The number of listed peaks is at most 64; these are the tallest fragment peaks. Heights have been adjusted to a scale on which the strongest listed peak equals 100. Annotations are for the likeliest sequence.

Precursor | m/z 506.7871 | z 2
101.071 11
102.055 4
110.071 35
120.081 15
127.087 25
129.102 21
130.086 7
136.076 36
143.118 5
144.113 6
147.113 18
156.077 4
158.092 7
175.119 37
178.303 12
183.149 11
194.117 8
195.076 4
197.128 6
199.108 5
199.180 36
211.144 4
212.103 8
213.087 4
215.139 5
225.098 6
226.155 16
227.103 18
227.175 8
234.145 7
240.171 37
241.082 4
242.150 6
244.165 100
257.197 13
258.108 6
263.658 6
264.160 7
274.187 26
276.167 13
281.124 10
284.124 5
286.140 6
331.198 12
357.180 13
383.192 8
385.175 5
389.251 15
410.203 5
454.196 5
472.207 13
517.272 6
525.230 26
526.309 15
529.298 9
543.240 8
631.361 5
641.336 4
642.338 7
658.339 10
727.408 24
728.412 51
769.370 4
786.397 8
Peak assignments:
ion	m/z
y1 +K	147.113
y2 +P	244.165
y5 +GLD	529.298
y6 +E	658.339
y7 +Q	786.397
b2 +LL	227.175
y1-H2O	129.102
y1-NH3	130.086
y2-H2O	226.155
y7-NH3	769.370
a2	199.180
internal-GLD	286.140
internal-GLDP	383.192
imm Q	101.071
imm E	102.055
Potential peptides:
1) LLQEGLDPK - 99%
Modifications: none; Calculated monoisotopic mass: 1011.5601 Da; Cleavages seen: 5 of 8; Protein's organism: Scylla paramamosain; Observed mass: 1011.560 Da; Order not fixed by the main ion series: G5-D7

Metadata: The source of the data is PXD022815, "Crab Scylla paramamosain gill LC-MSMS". The specimen is from Scylla paramamosain. The proteins were cleaved with trypsin. Spectra were recorded on Orbitrap Fusion Lumos using HCD fragmentation.